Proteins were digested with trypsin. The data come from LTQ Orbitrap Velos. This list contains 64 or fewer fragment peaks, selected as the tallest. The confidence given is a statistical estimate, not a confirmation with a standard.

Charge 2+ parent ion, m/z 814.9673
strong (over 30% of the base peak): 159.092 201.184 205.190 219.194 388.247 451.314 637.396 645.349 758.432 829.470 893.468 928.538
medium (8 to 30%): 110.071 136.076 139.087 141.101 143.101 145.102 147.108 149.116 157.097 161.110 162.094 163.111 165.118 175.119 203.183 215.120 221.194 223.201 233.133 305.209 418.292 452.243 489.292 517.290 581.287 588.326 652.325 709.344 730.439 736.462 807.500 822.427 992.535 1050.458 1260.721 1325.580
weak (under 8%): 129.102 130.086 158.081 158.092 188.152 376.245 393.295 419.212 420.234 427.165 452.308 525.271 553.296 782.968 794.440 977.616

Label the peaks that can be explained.
y(1) (451.314), y(2) (637.396), y(3) (736.462), y(4) (807.500), y(6) (977.616), b(1) (452.243), b(2) (581.287), b(3) (652.325), b(4) (709.344), b(5) (822.427), b(6) (893.468), b(7) (992.535), b(2)-CH4SO (517.290), b(3)-CH4SO (588.326), b(4)-CH4SO (645.349), b(5)-CH4SO (758.432), b(6)-CH4SO (829.470), b(7)-CH4SO (928.538), a(2) (553.296), a(5) (794.440), p-CH4SO(2+) (782.968), imm. W (159.092), intact tag (305.209)

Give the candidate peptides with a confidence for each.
{"(+304.21)-M(+15.99)EAGLAVWK(+304.21)": "99%"}

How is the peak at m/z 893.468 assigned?
Peak m/z 893.468 -> b(6): the first 6 residues (MEAGLA), charge 1+.

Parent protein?
Methyltransferase domain-containing protein (PTTT1_LOCUS10977, A0A8J9S2A7), residues 255 to 263.

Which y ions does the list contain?
y1, y2, y3, y4 and y6.